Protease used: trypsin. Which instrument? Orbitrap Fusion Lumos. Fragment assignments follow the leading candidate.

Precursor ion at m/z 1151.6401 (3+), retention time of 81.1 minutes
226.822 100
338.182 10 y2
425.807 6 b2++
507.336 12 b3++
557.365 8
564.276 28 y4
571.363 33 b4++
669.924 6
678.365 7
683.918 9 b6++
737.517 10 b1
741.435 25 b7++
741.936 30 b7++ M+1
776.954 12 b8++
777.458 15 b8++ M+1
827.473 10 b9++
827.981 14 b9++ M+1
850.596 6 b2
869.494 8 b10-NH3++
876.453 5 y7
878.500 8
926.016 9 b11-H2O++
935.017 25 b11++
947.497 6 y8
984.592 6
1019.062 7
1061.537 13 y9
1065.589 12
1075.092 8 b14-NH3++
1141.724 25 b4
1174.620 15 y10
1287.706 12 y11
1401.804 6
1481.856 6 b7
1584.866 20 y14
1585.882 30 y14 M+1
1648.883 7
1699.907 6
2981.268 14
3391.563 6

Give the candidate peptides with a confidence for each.
(tmtpro)-K(tmtpro)LYQPQDATTNPSLILNAAQIPEYR
ID confidence: confident, 99%

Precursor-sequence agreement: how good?
The deviation from the calculated m/z of 1151.6393 is +0.7 ppm.